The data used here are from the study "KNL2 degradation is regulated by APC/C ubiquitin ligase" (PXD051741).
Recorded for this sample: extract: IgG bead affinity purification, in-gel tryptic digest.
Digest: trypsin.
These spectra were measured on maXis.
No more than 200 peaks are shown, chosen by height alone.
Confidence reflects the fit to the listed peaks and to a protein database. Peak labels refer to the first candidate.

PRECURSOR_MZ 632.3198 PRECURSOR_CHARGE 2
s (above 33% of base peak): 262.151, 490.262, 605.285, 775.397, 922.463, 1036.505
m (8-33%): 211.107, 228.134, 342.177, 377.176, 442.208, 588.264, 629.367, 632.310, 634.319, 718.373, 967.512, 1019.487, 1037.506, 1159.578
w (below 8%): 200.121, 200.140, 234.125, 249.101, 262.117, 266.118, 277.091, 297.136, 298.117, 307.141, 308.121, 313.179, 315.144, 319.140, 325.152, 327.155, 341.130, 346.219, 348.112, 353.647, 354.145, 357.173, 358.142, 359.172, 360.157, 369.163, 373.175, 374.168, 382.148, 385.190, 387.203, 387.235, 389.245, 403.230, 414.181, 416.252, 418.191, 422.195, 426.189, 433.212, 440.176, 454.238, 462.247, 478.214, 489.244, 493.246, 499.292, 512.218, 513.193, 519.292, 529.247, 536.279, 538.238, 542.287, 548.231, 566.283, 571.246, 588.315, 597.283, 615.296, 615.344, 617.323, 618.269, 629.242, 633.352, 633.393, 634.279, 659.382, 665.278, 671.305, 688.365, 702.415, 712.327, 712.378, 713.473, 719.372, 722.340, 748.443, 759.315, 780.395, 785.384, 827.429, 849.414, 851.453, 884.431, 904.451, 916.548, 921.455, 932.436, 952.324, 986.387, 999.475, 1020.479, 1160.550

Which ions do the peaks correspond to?
262.151 y2 | 377.176 y3 | 490.262 y4 | 605.285 y5 | 718.373 y6 | 775.397 y7 | 922.463 y8 | 1036.505 y9 | 228.134 b2 | 342.177 b3 | 489.244 b4 | 588.264 y5-NH3 | 904.451 y8-H2O | 1019.487 y9-NH3 | 211.107 b2-NH3 | 325.152 b3-NH3 | 200.140 a2 | 234.125 NF-CO internal | 262.117 NF internal | 319.140 NFG internal | 433.212 FGID internal | 719.372 y6 M+1 | 1037.506 y9 M+1

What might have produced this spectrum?
NLNFGIDLDSR [99%]

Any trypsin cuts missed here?
None present.